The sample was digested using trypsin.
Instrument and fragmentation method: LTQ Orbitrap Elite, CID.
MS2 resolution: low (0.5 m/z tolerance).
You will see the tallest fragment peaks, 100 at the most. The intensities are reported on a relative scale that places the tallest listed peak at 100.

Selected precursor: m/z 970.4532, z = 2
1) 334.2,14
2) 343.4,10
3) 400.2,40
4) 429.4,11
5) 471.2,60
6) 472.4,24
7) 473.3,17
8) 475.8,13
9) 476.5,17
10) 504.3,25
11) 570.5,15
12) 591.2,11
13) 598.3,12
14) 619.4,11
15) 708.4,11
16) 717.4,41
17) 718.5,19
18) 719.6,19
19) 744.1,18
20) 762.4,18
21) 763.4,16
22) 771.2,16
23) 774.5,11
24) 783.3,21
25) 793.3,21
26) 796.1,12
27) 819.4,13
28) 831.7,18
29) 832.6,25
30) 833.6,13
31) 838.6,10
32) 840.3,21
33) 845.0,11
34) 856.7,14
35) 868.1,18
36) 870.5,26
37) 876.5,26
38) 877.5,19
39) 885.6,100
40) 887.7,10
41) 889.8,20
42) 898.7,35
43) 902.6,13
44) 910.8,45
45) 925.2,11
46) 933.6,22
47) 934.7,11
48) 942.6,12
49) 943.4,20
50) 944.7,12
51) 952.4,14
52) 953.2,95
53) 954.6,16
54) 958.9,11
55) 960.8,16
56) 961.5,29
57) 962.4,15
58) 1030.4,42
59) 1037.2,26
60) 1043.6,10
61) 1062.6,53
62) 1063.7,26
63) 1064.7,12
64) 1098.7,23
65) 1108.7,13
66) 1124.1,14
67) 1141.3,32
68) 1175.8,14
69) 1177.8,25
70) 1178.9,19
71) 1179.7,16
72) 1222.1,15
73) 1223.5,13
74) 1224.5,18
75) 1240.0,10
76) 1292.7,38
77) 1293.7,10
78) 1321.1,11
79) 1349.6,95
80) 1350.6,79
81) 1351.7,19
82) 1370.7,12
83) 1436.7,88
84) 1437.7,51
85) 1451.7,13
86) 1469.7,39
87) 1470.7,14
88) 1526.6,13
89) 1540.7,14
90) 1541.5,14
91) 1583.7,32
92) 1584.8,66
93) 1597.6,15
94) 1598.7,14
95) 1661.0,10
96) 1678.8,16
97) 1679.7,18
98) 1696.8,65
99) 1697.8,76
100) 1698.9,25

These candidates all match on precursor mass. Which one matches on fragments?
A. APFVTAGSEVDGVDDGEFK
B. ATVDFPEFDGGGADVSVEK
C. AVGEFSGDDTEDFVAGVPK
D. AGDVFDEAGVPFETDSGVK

C; AVGEFSGDDTEDFVAGVPK. How many b and y ions does each candidate match? 2 for A, 2 for B, 26 for C and 5 for D.

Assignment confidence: 0.99
Peak assignments:
y(3)	343.4
y(4)	400.2
y(5)	471.2
y(5)+i	472.4
b(5)	504.3
y(6)	570.5
b(6)	591.2
y(7)	717.4
y(7)+i	718.5
y(8)	832.6
y(8)+i	833.6
y(17)(2+)	885.6
y(10)	1062.6
y(10)+i	1063.7
b(12)	1223.5
y(12)	1292.7
y(12)+i	1293.7
y(13)	1349.6
y(13)+i	1350.6
y(14)	1436.7
y(14)+i	1437.7
b(14)	1469.7
b(14)+i	1470.7
b(15)	1540.7
b(15)+i	1541.5
y(15)	1583.7
b(16)	1597.6
b(16)+i	1598.7
b(17)-18	1678.8
b(17)	1696.8
b(17)+i	1697.8